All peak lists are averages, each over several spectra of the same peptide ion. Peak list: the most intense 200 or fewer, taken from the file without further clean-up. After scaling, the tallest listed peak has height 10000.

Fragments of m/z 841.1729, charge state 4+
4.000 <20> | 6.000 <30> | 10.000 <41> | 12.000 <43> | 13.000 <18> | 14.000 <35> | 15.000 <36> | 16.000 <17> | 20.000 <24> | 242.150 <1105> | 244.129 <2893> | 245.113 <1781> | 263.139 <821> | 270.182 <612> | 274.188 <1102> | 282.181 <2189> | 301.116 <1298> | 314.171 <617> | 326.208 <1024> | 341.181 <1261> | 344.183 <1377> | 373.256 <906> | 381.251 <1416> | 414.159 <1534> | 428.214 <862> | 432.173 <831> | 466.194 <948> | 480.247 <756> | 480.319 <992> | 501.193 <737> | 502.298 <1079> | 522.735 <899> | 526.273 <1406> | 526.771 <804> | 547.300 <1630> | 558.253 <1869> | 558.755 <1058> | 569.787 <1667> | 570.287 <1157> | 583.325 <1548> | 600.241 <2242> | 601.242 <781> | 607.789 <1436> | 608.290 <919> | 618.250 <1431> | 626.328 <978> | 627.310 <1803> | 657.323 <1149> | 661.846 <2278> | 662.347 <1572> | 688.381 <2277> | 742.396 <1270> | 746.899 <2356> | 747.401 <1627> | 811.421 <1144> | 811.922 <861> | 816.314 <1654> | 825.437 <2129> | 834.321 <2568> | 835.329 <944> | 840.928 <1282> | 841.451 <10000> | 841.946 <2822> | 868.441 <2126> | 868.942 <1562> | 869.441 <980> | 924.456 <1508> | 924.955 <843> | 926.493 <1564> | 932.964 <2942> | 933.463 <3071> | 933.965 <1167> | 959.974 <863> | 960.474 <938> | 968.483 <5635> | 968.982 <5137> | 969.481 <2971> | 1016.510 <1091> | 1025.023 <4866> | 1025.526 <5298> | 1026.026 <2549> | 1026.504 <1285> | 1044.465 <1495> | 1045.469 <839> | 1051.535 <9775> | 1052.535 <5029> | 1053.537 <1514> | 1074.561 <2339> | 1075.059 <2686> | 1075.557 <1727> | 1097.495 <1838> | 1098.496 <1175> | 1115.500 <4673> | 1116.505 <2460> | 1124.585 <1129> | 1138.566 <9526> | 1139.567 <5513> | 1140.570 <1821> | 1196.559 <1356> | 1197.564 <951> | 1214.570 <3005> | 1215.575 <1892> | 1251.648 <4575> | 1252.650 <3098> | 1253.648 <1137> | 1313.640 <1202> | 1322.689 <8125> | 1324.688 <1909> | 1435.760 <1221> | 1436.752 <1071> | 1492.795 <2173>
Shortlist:
- ESSQWSEPLAVVIAENEGIALSPEHWEVVR	near certain, 99%
Modified residues: none | Elemental formula: C150H229N39O49 | Calculated monoisotopic mass: 3360.6626 Da | Matched intensity: 79% | Order not fixed by the main ion series: E1-Q4, S6-E7, P8-L9, P23-E24, V29-R30
Matched peaks:
274.188,y2
373.256,y3
502.298,y4
688.381,y5
825.437,y6
1051.535,y8
526.273,y8²⁺
1138.566,y9
569.787,y9²⁺
1251.648,y10
626.328,y10²⁺
1322.689,y11
661.846,y11²⁺
1435.760,y12
1492.795,y13
746.899,y13²⁺
811.421,y14²⁺
868.441,y15²⁺
932.964,y16²⁺
968.483,y17²⁺
1025.023,y18²⁺
1074.561,y19²⁺
432.173,b4
618.250,b5
834.321,b7
1044.465,b9
1115.500,b10
1214.570,b11
1313.640,b12
924.456,y16-NH3²⁺
959.974,y17-NH3²⁺
1016.510,y18-NH3²⁺
414.159,b4-H2O
600.241,b5-H2O
816.314,b7-H2O
1097.495,b10-H2O
1196.559,b11-H2O
242.150,int GIA
270.182,int AVV
282.181,int PLA
301.116,int NEG
314.171,int IAE
381.251,int PLAV
428.214,int IAEN
480.319,int PLAVV
526.771,y8²⁺ M+1
570.287,y9²⁺ M+1
601.242,b5-H2O M+1
662.347,y11²⁺ M+1
747.401,y13²⁺ M+1
811.922,y14²⁺ M+1
835.329,b7 M+1
868.942,y15²⁺ M+1
869.441,y15²⁺ M+2
924.955,y16-NH3²⁺ M+1
933.463,y16²⁺ M+1
933.965,y16²⁺ M+2
960.474,y17-NH3²⁺ M+1
968.982,y17²⁺ M+1
969.481,y17²⁺ M+2
1025.526,y18²⁺ M+1
1026.026,y18²⁺ M+2
1045.469,b9 M+1
1052.535,y8 M+1
1053.537,y8 M+2
1075.059,y19²⁺ M+1
1075.557,y19²⁺ M+2
1098.496,b10-H2O M+1
1116.505,b10 M+1
1139.567,y9 M+1
1140.570,y9 M+2
1197.564,b11-H2O M+1
1215.575,b11 M+1
1252.650,y10 M+1
1253.648,y10 M+2
1436.752,y12 M+1

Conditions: Material from Escherichia coli was analysed. The spectra were recorded with HCD fragmentation.